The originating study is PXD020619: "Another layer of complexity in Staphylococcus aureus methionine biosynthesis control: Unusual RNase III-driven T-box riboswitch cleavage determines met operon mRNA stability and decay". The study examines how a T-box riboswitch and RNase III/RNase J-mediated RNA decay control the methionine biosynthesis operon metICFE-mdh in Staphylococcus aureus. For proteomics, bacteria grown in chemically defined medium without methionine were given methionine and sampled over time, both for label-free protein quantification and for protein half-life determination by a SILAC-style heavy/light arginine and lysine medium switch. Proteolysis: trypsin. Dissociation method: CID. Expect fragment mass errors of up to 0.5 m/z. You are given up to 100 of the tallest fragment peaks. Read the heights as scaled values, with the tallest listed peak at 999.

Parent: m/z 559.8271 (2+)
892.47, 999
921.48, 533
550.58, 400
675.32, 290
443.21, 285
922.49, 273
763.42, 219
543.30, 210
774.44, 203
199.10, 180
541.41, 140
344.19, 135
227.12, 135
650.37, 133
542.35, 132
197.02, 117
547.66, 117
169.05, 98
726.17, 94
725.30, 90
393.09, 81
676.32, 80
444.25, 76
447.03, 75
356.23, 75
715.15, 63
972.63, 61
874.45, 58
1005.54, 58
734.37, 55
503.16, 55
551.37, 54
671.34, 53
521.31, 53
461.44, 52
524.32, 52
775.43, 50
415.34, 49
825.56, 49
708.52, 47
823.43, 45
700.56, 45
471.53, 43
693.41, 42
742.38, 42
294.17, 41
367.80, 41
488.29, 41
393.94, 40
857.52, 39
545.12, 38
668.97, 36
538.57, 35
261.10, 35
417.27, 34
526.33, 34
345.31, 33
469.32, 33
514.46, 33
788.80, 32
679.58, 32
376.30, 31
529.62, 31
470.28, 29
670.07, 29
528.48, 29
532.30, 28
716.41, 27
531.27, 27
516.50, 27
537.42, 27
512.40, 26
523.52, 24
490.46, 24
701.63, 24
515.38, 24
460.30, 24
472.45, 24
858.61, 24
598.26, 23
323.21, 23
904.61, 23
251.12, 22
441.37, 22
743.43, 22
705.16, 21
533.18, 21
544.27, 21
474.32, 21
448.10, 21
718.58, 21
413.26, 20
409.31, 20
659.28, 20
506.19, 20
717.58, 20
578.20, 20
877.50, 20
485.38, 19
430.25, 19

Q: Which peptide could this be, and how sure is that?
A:
- IIELEQVFK | 99%

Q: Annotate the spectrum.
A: 199.10: a2; 227.12: b2; 294.17: y2; 356.23: b3; 393.09: y3; 469.32: b4; 521.31: y4; 550.58: prec-H2O 2+; 598.26: b5; 650.37: y5; 763.42: y6; 874.45: y7-H2O; 892.47: y7; 1005.54: y8

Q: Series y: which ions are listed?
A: y2, y3, y4, y5, y6, y7 and y8.

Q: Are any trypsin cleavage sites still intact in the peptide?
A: There are none.

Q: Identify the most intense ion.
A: Assignment for m/z 892.47: y7, i.e. the last 7 residues (ELEQVFK), charge 1+.

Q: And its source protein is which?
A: Peptidase M20 dimerisation domain-containing protein (NWMN_0511, A0A0H3K762), residues 384 to 392.